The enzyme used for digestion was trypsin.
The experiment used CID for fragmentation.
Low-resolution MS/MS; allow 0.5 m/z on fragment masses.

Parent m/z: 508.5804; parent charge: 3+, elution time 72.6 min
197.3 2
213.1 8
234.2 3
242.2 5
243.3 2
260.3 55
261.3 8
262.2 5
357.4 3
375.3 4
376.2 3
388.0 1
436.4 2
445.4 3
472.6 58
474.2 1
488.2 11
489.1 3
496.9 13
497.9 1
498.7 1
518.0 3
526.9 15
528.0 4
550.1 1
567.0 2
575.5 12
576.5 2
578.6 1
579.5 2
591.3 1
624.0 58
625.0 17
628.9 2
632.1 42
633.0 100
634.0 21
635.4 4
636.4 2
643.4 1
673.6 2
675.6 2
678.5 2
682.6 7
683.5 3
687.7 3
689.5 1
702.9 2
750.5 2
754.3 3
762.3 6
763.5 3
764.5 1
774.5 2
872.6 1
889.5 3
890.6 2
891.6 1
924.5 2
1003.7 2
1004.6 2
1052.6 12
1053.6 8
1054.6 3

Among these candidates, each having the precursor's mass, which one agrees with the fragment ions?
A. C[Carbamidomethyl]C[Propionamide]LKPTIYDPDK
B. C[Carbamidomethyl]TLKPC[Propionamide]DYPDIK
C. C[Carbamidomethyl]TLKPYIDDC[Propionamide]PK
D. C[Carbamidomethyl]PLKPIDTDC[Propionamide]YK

B fits best. How many b and y ions does each candidate match? 11 for A, 18 for B, 8 for C and 4 for D.

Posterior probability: 0.90
What each peak is: y2 (260.3); y4 (472.6); y5 (635.4); y6 (750.5); y7 (924.5); y10 2+ (632.1); y11 2+ (682.6); b6 (774.5); b7 (889.5); b7 2+ (445.4); b8 (1052.6); b8 2+ (526.9); b10 2+ (633.0); y2-H2O (242.2); b10-H2O 2+ (624.0); a2 (234.2); y9 2+ or b9 2+ (575.5); y5 M+1 (636.4); b8 M+1 (1053.6)